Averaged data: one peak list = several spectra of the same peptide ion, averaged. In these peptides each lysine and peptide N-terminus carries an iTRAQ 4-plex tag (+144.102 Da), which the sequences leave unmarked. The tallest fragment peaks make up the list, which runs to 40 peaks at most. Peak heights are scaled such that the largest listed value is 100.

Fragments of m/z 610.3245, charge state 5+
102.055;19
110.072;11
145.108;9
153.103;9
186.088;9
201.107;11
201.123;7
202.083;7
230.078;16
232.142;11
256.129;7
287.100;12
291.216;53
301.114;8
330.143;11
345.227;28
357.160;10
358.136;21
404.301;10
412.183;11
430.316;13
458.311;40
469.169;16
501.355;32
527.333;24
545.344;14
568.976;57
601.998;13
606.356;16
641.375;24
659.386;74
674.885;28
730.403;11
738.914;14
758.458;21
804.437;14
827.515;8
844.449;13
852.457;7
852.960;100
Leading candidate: SLLSNVEGDNAVPMQHNNRPTQPLK (prob. 99%)
Mods: only the fixed ones; Order not shown by the fragments: E7-A11, N17-R19, P20-Q22
Annotation: immonium E at 102.055 | immonium H at 110.072 | tag ion at 145.108 | int. NA at 186.088 | int. LS at 201.123 | int. SN at 202.083 | int. DN at 230.078 | b1 at 232.142 | int. GDN at 287.100 | y1 at 291.216 | int. DNA at 301.114 | b2 at 345.227 | int. PMQ at 357.160 | int. GDNA at 358.136 | y2 at 404.301 | a3 at 430.316 | b3 at 458.311 | y3 at 501.355 | b4-H2O at 527.333 | b4 at 545.344 | y13^3 at 568.976 | y14^3 at 601.998 | y9^2 at 606.356 | b5-H2O at 641.375 | b5 at 659.386 | y10^2 at 674.885 | y11-NH3^2 at 730.403 | y11^2 at 738.914 | b6 at 758.458 | y12^2 at 804.437 | y6 at 827.515 | y13-NH3^2 at 844.449 | y13^2 at 852.960

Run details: Organism of origin: Plasmodium falciparum. These are HCD spectra.